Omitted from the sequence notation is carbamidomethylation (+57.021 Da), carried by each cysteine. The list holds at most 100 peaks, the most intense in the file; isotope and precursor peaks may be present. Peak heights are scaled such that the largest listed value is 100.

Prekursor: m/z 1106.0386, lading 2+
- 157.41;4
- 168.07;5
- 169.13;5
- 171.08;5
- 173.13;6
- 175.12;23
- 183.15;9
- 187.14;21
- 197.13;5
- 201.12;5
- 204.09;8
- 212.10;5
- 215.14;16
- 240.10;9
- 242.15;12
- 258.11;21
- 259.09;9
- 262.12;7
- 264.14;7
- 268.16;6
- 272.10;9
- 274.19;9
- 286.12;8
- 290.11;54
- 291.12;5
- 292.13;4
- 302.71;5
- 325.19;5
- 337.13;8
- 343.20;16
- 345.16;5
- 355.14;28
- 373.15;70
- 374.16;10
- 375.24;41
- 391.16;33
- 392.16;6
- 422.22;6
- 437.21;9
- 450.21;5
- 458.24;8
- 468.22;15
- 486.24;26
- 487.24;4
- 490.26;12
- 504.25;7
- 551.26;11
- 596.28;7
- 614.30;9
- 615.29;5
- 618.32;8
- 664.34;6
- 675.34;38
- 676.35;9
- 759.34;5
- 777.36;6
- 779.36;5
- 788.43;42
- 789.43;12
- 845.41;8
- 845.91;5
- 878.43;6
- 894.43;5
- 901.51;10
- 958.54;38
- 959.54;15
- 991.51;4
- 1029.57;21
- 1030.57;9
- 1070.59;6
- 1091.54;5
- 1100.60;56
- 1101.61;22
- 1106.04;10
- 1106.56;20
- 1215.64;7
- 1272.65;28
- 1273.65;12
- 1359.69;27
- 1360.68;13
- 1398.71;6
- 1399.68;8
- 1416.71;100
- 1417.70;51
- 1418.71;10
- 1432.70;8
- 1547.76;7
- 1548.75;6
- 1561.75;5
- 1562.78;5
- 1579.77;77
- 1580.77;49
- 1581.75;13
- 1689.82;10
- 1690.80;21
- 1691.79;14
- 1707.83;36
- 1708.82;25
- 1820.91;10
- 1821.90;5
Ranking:
* SW(+15.99)TIQYGSGDAAGILGQDTVR (favoured)
Peaks accounted for:
  1416.71 y15
  1579.77 y16
  373.15 b3-H2O
  1100.60 y11
  290.11 b2
  1417.70 y15+i
  1580.77 y16+i
  788.43 y7
  375.24 y3
  958.54 y9
  675.34 y6
  1707.83 y17
  391.16 b3
  1272.65 y13
  1359.69 y14
  486.24 b4-H2O
  175.12 y1
  1101.61 y11+i
  258.11 int. DAA
  1690.80 y17-NH3
  187.14 int. TI-CO
  1029.57 y10
  215.14 int. TI
  343.20 int. TIQ
  959.54 y9+i
  1691.79 y17-NH3+i
  1360.68 y14+i
  789.43 y7+i
  490.26 y4
  242.15 int. IQ
  1273.65 y13+i
  1106.04 prec²⁺
  374.16 b3-H2O+i
  1418.71 y15+2i
  901.51 y8
  1689.82 y17-H2O
  1820.91 y18
  614.30 b5-H2O
  1030.57 y10+i
  274.19 y2
  676.35 y6+i
  272.10 b2-H2O
  845.41 y17-H2O²⁺
  1399.68 y15-NH3
  618.32 y5
  1215.64 y12
  504.25 b4
  262.12 a2
  264.14 int. QY-CO
  1398.71 y15-H2O
  392.16 b3+i
  173.13 int. TV-CO
  777.36 b6-H2O
  845.91 y17-H2O²⁺+i
  197.13 int. TI-H2O
  325.19 int. TIQ-H2O
  1821.90 y18+i
  291.12 b2+i
  1561.75 y16-H2O
  201.12 int. TV
  615.29 b5-NH3
  487.24 b4-H2O+i
  292.13 int. QY

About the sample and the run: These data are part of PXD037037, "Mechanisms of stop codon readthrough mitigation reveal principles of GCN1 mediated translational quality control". Species listed for the study: Caenorhabditis elegans and Homo sapiens. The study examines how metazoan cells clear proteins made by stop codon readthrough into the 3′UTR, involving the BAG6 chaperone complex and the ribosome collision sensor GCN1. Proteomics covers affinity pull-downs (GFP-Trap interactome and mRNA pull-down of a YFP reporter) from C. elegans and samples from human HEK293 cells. enzyme=trypsin. Fragmentation: HCD; instrument: Q Exactive HF.